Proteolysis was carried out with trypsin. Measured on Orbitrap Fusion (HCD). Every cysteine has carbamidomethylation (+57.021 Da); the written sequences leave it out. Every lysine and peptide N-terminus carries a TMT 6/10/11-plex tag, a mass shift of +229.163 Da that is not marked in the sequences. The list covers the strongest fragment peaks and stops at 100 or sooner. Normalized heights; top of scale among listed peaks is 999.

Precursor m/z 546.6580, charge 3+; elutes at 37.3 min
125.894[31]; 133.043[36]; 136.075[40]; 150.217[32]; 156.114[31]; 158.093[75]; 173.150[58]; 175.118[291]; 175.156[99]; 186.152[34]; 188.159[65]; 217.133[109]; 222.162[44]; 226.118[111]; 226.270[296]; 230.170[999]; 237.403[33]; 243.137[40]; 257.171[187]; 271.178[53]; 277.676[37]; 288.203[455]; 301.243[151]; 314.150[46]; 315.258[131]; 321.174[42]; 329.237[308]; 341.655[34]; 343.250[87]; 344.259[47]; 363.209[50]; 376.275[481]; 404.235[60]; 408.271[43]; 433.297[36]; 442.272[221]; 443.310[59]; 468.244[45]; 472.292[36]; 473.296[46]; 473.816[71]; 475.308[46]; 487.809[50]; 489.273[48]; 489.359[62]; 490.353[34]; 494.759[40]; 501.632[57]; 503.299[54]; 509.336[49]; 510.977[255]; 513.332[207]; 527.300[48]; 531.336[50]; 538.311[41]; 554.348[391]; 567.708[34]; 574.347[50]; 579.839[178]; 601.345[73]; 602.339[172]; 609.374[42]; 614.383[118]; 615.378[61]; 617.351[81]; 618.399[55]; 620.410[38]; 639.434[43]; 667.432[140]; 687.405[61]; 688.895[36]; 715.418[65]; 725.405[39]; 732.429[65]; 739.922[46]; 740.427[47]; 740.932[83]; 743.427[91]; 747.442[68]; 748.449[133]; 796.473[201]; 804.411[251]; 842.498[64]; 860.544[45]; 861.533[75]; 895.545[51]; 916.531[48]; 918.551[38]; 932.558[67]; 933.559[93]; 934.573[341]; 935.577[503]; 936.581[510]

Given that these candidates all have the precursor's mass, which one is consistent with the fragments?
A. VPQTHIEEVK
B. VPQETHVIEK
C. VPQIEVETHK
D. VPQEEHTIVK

VPQIEVETHK (C).

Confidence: very strong
Peaks accounted for: 230.170 (tag ion), 257.171 (y2++), 301.243 (a1), 329.237 (b1), 363.209 (y4-H2O++), 376.275 (y1), 468.244 (int(PQIE)), 513.332 (y2), 554.348 (b3), 614.383 (y3), 639.434 (a4), 667.432 (b4), 725.405 (y4-H2O), 743.427 (y4), 796.473 (b5), 842.498 (y5), 895.545 (b6)